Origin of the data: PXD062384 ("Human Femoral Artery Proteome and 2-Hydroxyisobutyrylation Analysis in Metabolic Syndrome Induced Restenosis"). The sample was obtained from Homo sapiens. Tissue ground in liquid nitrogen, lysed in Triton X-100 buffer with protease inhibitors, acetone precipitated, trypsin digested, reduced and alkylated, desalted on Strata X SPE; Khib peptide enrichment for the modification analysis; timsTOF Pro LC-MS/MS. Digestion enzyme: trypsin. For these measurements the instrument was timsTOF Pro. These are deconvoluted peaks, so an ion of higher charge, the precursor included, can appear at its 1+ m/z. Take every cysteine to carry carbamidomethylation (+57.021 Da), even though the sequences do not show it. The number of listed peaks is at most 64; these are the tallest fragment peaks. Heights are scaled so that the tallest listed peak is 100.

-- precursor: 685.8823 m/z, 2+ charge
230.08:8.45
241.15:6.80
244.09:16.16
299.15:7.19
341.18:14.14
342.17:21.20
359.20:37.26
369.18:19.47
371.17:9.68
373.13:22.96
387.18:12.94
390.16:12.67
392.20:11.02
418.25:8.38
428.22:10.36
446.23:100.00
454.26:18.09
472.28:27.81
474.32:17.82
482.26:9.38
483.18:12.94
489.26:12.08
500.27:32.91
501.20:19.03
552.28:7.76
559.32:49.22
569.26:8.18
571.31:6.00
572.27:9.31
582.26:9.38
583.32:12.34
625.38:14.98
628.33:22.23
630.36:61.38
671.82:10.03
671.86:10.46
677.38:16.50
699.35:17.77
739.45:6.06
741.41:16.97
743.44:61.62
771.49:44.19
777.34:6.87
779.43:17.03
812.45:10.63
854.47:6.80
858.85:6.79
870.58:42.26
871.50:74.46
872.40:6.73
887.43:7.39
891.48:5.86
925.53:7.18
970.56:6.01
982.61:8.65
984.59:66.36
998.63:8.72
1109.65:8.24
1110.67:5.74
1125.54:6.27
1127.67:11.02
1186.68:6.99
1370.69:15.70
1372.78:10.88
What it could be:
#1 N[Deamidated]GTILQLAISPSR - 98%
Mods: deamidation on N1 | Theoretical neutral mass: 1369.7565 Da | Matched intensity: 55% | Species: Homo sapiens | Order taken from the database: N1-I4, P11-R13
Labelled peaks: 446.23 y4; 871.50 y8; 984.59 y9; 743.44 y7; 630.36 y6; 559.32 y5; 359.20 y3; 500.27 b5; 472.28 a5; 628.33 b6; 342.17 y3-NH3; 369.18 b4-H2O; 741.41 b7; 677.38 p-NH3(2+); 387.18 b4; 812.45 b8; 428.22 y4-H2O; 482.26 b5-H2O; 925.53 b9; 854.47 y8-NH3